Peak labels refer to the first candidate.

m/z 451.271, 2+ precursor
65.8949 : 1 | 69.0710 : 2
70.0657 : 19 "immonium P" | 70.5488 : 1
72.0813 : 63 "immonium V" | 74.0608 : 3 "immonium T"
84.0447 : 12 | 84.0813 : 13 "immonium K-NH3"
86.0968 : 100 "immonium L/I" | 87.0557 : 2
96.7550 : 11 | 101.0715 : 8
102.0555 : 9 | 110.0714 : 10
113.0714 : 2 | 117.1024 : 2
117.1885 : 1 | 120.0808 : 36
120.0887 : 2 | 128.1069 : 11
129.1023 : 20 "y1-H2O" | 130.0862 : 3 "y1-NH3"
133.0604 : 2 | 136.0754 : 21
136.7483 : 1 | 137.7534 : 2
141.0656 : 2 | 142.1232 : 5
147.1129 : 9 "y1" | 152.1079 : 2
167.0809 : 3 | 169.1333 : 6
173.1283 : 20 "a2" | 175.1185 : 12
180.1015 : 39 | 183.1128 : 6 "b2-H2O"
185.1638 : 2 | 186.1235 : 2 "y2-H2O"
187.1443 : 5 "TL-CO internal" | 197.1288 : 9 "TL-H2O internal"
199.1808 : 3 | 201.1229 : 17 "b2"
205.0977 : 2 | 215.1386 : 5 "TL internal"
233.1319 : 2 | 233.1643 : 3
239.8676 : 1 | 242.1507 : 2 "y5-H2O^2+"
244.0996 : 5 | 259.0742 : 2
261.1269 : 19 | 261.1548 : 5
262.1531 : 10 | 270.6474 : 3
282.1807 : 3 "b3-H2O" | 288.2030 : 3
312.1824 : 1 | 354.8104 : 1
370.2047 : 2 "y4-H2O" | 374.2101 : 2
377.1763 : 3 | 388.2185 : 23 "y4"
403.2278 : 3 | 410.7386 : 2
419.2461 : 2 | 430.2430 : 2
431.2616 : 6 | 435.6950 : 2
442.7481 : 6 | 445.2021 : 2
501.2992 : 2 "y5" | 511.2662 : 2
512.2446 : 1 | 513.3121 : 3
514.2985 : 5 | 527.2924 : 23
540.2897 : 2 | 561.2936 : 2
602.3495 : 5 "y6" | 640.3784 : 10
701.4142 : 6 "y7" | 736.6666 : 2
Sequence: VTVTLPSGK
Estimated confidence: 0.99
Modified residues: none; Formula: C40H72N10O13; Calculated monoisotopic mass: 900.5280 Da; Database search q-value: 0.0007; From protein: MAM domain-containing protein (TRIADDRAFT_64188, B3S5U0); Location: 3082-3090; Observed mass: 900.527 Da

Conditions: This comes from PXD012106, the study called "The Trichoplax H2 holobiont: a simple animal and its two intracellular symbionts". Sample origin: Trichoplax sp. H2. Sample details: material: whole animals. Protease for the digest: trypsin. The fragmentation method was HCD, and the measurements were made on Q Exactive.